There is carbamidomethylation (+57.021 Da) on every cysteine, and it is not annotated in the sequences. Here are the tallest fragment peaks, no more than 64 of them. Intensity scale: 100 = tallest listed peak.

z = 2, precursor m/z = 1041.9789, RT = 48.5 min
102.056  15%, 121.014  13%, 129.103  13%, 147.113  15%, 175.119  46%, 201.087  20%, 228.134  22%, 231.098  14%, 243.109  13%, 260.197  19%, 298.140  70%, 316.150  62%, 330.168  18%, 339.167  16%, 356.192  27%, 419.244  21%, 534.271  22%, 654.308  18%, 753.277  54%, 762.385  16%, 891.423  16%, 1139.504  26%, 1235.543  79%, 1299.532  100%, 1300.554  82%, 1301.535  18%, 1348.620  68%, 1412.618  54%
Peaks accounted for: 175.119 y1 +R, 419.244 y3 +MI, 534.271 y4 +D, 762.385 y6 +EV, 891.423 y7 +E, 1139.504 y9 +TM(+15.99), 1299.532 y10 +C, 1412.618 y11 +L, 316.150 b3 +VSE, 1235.543 y10-CH4SO, 1348.620 y11-CH4SO, 298.140 b3-H2O, 654.308 b6-NH3, 228.134 int LN, 243.109 int NQ, 330.168 int SEL, 356.192 int LNQ, 102.056 immonium E
Best match: VSELNQLCTM(+15.99)EEVDMIR (confidence 0.99)
Mods: oxidation on M10
Molecular formula: C84H143N23O32S3
Precursor mass error: +0.0 ppm
Explained intensity: 73%
Bonds covered: 9 of 16
Protein match: Dedicator of cytokinesis protein 10 (DOCK10, Q96BY6)
Location: 2040-2056
Order not shown by the fragments: V1-E3, L4-Q6, T9-M10, E12-V13, M15-I16

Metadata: The proteins had been digested by trypsin. Fragmented by HCD.